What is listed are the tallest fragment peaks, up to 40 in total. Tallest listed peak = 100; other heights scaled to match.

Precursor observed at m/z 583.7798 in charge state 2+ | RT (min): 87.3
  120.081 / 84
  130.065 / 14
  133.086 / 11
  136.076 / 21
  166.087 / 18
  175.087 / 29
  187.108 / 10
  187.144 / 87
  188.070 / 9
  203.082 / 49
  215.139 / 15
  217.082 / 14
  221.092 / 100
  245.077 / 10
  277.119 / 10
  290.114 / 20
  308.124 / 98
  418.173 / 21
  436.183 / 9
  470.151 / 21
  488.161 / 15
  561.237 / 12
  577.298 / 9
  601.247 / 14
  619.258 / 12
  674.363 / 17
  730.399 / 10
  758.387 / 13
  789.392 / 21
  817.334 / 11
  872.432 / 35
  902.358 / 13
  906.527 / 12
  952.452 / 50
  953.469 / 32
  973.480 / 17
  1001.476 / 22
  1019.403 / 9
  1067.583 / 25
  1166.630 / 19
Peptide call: DEIRMINEF
Match probability: 0.99
Next best: none
Modified residues: none | Theoretical neutral mass: 1165.5438 Da | Error: +1.1 ppm | Matched intensity: 22% | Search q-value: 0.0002 | Protein: Protocadherin-16 (DCHS1, Q96JQ0) | Observed mass: 1165.545 Da | Stretches of unproven order: D1-E2, I3-I6
Marked peaks: 120.08 -> imm F, 166.09 -> y1, 217.08 -> a2, 245.08 -> b2, 277.12 -> y2-H2O, 758.39 -> b6, 872.43 -> b7, 973.48 -> a8, 1001.48 -> b8

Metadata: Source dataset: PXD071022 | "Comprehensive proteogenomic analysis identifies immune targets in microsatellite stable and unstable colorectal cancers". Sampled organism(s): Homo sapiens. Conditions of this sample: material: primary tumor tissue (large intestine); clinical group: colorectal adenocarcinoma; extract: HLA class I peptides (W6/32 immunoprecipitation). Protease treatment was omitted before the peptides were measured. Recorded on Orbitrap Ascend.